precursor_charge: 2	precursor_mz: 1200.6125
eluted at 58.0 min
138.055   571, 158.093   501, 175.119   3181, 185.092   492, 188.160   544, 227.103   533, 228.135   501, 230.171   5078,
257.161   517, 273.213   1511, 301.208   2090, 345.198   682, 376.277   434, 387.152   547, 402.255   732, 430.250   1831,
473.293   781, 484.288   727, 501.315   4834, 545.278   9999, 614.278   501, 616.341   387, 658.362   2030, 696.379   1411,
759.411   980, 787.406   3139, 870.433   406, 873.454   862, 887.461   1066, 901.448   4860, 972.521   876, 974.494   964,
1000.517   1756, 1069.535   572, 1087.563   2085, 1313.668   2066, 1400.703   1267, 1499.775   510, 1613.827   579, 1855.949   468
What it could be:
  (tmt)-AEDLENVSPEISPSSDNIVR	99%
Mods: a TMT 6/10/11-plex tag on the N-terminus | Elemental formula: C98[13C]4H167N26[15N]O39 | Calculated mass: 2399.2019 Da | Source protein: Dystonin (Dst, Q91ZU6) | Measured neutral mass: 2399.210 Da
Annotated peaks:
y1	175.119
y4	501.315
y5	616.341
y8	887.461
y9	974.494
y13	1400.703
y14	1499.775
y15	1613.827
y17	1855.949
b1	301.208
b2	430.250
b3	545.278
b4	658.362
b5	787.406
b6	901.448
b7	1000.517
y1-NH3	158.093
y2-NH3	257.161
y4-NH3	484.288
y8-NH3	870.433
b8-H2O	1069.535
a1	273.213
a2	402.255
a5	759.411
a6	873.454
a7	972.521
SP internal	185.092
PE internal	227.103
NI internal	228.135
PSSD internal	387.152
PSSDNI internal	614.278
tag ion	230.171

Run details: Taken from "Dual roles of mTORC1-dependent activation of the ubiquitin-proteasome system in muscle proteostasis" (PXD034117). The sample comes from Mus musculus. Conditions of this sample: material: skeletal muscle. The peptides come from proteins digested with trypsin. Instrument of acquisition: Q Exactive HF.